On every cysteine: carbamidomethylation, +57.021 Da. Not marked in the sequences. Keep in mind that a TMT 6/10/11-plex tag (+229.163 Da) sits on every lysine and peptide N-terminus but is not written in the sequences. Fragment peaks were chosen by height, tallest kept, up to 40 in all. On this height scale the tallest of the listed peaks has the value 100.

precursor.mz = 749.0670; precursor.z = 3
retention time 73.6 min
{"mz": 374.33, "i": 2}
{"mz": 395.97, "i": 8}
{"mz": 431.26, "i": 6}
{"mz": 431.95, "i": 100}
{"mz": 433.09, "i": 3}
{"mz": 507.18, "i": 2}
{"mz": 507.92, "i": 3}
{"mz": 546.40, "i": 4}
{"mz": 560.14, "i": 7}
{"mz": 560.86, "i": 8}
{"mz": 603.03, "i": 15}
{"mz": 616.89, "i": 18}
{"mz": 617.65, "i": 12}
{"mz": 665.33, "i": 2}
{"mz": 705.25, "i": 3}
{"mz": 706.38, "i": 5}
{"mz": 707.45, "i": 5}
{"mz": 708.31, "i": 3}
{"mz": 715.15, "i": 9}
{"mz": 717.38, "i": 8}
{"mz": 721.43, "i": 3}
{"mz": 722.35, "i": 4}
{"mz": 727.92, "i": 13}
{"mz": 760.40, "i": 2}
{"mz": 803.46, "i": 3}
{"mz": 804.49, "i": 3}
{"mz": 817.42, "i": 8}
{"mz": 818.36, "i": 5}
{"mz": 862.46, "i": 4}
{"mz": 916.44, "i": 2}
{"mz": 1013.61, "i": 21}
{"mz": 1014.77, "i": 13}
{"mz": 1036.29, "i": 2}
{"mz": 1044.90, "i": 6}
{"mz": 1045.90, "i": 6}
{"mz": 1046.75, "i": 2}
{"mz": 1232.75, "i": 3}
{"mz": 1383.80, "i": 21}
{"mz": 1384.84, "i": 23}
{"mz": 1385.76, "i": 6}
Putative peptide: CKDPCLPVGPNSSTVR
Posterior probability: 0.99
Matched intensity: 57% | Measured neutral mass: 2244.179 Da
Explained peaks:
b2++: 374.33
b3++: 431.95
y10++: 507.18
b6++: 616.89
b8++: 715.15
y7: 760.40
y8: 817.42
y8 13C: 818.36
b3: 862.46
y9: 916.44
y10: 1013.61
y10 13C: 1014.77
b15++: 1036.29
b6: 1232.75
y13: 1383.80

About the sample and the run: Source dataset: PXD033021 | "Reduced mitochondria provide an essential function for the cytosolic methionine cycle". The sample was obtained from Paratrimastix pyriformis. Sample conditions: material: cells; tmt channels: differential centrifugation subcellular fractions (LOPIT). Enzyme: trypsin. Mass spectrometer: Orbitrap Fusion. Fragmentation method: CID. Low-resolution MS/MS; allow 0.5 m/z on fragment masses.